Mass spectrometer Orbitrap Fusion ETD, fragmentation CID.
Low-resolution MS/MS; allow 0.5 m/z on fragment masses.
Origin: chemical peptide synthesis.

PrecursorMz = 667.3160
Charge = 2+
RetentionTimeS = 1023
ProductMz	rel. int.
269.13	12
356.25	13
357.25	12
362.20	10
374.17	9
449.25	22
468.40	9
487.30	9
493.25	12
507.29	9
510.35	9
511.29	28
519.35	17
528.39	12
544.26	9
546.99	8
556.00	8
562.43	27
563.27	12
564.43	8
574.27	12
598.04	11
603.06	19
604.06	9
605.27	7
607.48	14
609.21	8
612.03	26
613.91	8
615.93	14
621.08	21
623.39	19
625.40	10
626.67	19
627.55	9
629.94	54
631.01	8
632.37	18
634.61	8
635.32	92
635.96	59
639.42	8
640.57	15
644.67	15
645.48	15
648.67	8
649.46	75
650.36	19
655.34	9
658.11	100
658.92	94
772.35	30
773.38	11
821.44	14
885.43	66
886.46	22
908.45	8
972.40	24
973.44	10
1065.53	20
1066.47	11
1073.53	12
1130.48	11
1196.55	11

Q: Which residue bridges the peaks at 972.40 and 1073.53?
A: Gap: 101.13 | Match: threonine (T) | Residue mass: 101.05

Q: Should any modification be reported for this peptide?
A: Yes. Mods: oxidation on M3.

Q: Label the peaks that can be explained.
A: b2 = 269.13, y4 = 362.20, y5 = 449.25, b4 = 544.26, y6 = 562.43, y6 isotope = 563.27, b11^2+ = 629.94, b5-H2O = 655.34, p-H2O^2+ = 658.11, b6 = 772.35, b7 = 885.43, b7 isotope = 886.46, b8 = 972.40, b8 isotope = 973.44, y10 = 1065.53, y10 isotope = 1066.47, b9 = 1073.53, b10 = 1130.48, y11 = 1196.55

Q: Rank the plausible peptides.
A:
1) HMM[+15.9949]KEVLSTGQG [98%]

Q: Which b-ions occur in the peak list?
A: b2, b4, b6, b7, b8, b9, b10 and b11.

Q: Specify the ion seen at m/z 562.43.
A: The ion at m/z 562.43 is y6, corresponding to the last 6 residues (LSTGQG), charge 1+.